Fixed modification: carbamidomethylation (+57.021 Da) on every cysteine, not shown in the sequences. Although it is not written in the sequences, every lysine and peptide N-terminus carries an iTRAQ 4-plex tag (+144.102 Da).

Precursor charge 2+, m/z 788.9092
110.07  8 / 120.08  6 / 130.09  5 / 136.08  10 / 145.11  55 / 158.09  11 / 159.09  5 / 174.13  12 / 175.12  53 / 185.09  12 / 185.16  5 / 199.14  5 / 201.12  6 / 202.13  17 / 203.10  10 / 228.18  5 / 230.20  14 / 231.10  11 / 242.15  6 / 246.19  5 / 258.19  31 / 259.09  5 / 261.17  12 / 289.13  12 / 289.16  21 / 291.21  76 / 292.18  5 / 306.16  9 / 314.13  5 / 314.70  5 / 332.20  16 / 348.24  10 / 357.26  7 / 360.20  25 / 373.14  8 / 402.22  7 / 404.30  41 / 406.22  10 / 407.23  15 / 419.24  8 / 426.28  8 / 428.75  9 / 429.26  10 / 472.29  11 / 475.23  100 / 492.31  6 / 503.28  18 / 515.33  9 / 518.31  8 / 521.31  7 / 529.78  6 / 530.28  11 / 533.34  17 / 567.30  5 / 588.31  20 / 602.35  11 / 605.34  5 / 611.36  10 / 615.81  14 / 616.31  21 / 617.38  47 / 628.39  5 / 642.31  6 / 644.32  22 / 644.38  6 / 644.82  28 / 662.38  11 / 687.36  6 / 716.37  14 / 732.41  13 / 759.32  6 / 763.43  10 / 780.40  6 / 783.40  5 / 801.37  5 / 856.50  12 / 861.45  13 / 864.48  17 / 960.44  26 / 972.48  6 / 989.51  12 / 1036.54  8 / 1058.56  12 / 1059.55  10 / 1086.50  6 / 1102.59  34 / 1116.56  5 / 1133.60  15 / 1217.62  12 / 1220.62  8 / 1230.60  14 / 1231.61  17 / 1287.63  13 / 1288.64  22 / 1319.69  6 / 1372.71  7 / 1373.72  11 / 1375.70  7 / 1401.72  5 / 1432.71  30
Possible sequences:
#1 GSADLQEDVVLMR | 99%
Mods: only the fixed ones | Molecular formula: C63[13C]3H113N18[15N]O23S | Calculated monoisotopic mass: 1575.8048 Da | Explained intensity: 42% | Cleavages seen: 12 of 12 | From protein: Dynein, axonemal, heavy chain 10 (Dnah10, D3YYQ8) | Organism: Mus musculus | Precursor neutral mass: 1575.804 Da
Peak annotations: [(475.23, "b4"), (145.11, "intact tag"), (175.12, "y1"), (617.38, "y5"), (1102.59, "y9"), (960.44, "b8"), (360.20, "b3"), (289.16, "b2"), (588.31, "b5"), (202.13, "b1"), (332.20, "a3"), (716.37, "b6"), (732.41, "y6"), (861.45, "y7"), (174.13, "a1"), (289.13, "y2-NH3"), (989.51, "y8"), (1217.62, "y10"), (261.17, "a2"), (158.09, "y1-NH3"), (306.16, "y2"), (419.24, "y3"), (373.14, "internal-QED"), (518.31, "y4"), (402.22, "y3-NH3"), (1375.70, "y12"), (780.40, "prec-NH3++"), (972.48, "y8-NH3"), (242.15, "internal-LQ"), (199.14, "internal-VV")]

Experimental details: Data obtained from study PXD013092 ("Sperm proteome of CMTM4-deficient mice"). Sample species: Mus musculus. Recorded for this sample: material: sperm; itraq mix: Cmtm4 knockout and wild type. The digesting enzyme was trypsin. The mass spectrometer was Q Exactive.